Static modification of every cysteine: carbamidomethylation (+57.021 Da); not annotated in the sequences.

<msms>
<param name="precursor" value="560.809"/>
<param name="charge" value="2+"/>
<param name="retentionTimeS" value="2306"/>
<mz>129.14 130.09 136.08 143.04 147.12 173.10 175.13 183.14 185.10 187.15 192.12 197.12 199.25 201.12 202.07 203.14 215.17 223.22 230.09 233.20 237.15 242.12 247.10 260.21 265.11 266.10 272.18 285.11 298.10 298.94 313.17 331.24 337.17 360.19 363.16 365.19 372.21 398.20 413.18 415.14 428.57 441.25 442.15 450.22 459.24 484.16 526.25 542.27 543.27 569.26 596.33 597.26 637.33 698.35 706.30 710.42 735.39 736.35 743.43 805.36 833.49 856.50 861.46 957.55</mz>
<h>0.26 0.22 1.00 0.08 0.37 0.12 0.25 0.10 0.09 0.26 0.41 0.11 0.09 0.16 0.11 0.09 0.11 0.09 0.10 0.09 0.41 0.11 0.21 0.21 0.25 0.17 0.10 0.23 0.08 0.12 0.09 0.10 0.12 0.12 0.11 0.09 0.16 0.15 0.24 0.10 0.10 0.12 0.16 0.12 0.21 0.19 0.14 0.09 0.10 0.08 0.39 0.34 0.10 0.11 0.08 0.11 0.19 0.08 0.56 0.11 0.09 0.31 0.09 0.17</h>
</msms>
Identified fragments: y1 +K at 147.12; y2 +L at 260.21; y3 +A at 331.24; y4 +Q at 459.24; y5 +H at 596.33; y6 +F at 743.43; y6++ at 372.21; y7 +I at 856.50; y8 +T at 957.55; b2 +YT at 265.11; b7 at 861.46; y1-H2O at 129.14; b2-H2O at 247.10; b3-H2O at 360.19; a2 at 237.15
Plausible peptides: {"YTIFHQALK": "almost certain, 99%"}
PTMs: none | Calculated mass: 1119.6077 Da | Matched intensity: 34% | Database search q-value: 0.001

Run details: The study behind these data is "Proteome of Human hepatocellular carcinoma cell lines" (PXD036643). Taxonomy: Homo sapiens. Sample details: run type: fraction series; strain: HCCLM3; material: cultured cells; health: hepatocellular carcinoma; medium: DMEM with 10% fetal bovine serum; extract: whole-cell lysate tryptic peptides, high-pH reversed-phase fractionated; fraction: 1. Enzyme: trypsin. Measured on Q Exactive HF (HCD). Low-resolution MS/MS; allow 0.5 m/z on fragment masses.